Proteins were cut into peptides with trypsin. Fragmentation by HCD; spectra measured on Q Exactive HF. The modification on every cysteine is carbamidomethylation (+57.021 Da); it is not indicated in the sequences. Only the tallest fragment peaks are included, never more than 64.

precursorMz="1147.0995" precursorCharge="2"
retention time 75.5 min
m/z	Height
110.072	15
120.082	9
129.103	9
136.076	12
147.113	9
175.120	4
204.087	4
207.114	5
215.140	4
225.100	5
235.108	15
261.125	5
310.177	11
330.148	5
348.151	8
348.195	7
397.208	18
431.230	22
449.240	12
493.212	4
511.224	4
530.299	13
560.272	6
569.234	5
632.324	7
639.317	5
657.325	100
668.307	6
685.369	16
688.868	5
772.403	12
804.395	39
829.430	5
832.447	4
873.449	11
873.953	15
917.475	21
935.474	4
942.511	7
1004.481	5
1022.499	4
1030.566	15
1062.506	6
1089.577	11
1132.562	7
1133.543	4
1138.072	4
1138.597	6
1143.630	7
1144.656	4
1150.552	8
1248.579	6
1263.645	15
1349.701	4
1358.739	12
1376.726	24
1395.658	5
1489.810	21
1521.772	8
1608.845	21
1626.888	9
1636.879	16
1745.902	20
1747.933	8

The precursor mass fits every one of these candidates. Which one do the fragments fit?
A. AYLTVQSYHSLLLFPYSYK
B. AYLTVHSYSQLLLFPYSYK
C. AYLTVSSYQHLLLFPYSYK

B
The matched b and y ions number 21 for A, 27 for B and 21 for C.

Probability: 99%
Explained peaks: {"110.072": "imm(H)", "120.082": "imm(F)", "129.103": "y1-H2O", "136.076": "imm(Y)", "147.113": "y1", "207.114": "a2", "215.140": "int(LT)", "225.100": "int(HS)", "235.108": "b2", "261.125": "int(PY)", "310.177": "y2", "348.195": "b3", "397.208": "y3", "431.230": "b4-H2O", "449.240": "b4", "511.224": "int(PYSY)", "530.299": "b5-H2O", "560.272": "y4", "632.324": "b11^2", "639.317": "y5-H2O", "657.325": "y5", "685.369": "b6", "688.868": "b12^2", "772.403": "b7", "804.395": "y6", "873.449": "y14^2", "873.953": "y14^2+i", "917.475": "y7", "935.474": "b8", "1004.481": "b9-H2O", "1022.499": "b9", "1030.566": "y8", "1132.562": "b10-H2O", "1133.543": "b10-NH3", "1138.597": "prec-NH3^2", "1143.630": "y9", "1150.552": "b10", "1263.645": "b11", "1358.739": "y11", "1376.726": "b12", "1489.810": "b13", "1608.845": "y13", "1636.879": "b14", "1745.902": "y14"}